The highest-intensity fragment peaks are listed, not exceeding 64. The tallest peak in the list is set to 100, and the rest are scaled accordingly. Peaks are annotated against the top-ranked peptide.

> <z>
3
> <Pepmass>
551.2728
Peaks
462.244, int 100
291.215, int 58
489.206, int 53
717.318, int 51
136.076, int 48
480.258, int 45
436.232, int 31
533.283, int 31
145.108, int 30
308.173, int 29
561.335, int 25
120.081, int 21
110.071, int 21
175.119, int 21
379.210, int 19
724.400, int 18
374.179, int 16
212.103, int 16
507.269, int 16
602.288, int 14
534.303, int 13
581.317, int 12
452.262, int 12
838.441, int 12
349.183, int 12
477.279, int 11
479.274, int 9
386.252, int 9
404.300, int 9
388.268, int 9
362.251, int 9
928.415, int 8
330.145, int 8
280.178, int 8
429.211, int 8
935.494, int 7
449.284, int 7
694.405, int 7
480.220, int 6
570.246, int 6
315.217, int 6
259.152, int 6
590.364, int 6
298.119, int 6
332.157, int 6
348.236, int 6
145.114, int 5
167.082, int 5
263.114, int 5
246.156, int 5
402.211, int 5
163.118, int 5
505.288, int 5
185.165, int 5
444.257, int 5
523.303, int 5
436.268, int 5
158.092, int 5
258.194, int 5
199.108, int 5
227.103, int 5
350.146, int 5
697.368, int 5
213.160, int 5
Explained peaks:
- y1 +R, 175.119
- y3 +SS, 349.183
- y5 +VL, 561.335
- y6 +Y, 724.400
- y7 +N, 838.441
- y8 +P, 935.494
- b2 +(+144.10)-GG, 259.152
- b3 +D, 374.179
- b4 +D, 489.206
- b5 +L, 602.288
- b6 +D, 717.318
- b8 +PN, 928.415
- y1-NH3, 158.092
- y3-NH3, 332.157
- y4-H2O, 444.257
- immonium Y, 136.076
- intact tag, 145.108
Peptide call: (+144.10)-GGDDLDPNYVLSSR
Estimated confidence: 99%
Modifications: an iTRAQ 4-plex tag on the N-terminus | Calculated mass: 1650.7971 Da | Precursor mass error: -0.3 ppm | Order not shown by the fragments: G1-G2, V10-L11

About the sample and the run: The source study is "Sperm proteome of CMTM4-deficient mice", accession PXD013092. The sample material stems from Mus musculus. The protease used was trypsin. Tandem mass spectra were obtained on Q Exactive.